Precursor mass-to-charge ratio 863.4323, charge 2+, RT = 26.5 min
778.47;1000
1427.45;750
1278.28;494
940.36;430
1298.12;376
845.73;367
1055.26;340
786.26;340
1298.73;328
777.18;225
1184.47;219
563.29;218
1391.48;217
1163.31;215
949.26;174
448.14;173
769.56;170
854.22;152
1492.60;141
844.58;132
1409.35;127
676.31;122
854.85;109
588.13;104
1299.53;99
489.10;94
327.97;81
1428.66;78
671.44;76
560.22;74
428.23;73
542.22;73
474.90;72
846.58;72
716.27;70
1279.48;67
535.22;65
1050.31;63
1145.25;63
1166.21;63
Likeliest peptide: GLKENEDYTIDLTSK (prob. 0.99)
Formula: C74H120N18O29 | Precursor error: +1.8 ppm | Cleavages seen: 12 of 14 | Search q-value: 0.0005 | Source protein: Protein translocase subunit SecA (secA, A0A2T5IMH3) | Location: 243-257 | Taxon: Trichococcus patagoniensis | Measured neutral mass: 1724.850 Da | Residues the ladder does not order: G1-L2, S14-K15
Matched peaks: 428.23 is b4+; 448.14 is y4+; 542.22 is b5+; 563.29 is y5+; 671.44 is b6+; 676.31 is y6+; 777.18 is y7+; 778.47 is y13++; 786.26 is b7+; 854.22 is precursor-H2O++; 940.36 is y8+; 949.26 is b8+; 1050.31 is b9+; 1055.26 is y9+; 1145.25 is b10-H2O+; 1163.31 is b10+; 1166.21 is y10-H2O+; 1184.47 is y10+; 1278.28 is b11+; 1279.48 is b11+ M+1; 1298.12 is y11+; 1391.48 is b12+; 1409.35 is y12-H2O+; 1427.45 is y12+; 1492.60 is b13+

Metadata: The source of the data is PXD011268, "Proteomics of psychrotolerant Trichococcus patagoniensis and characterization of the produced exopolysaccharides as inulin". This sample is of Trichococcus patagoniensis origin. Conditions of this sample: strain: DSM 18806T; material: cells; treatment: growth at 30 °C; extract: French press lysate, in-gel tryptic digest; fraction: gel slice a. The enzyme used for digestion was trypsin. Measured on LTQ Orbitrap (CID). The fragment scans are low resolution (about ±0.5 m/z).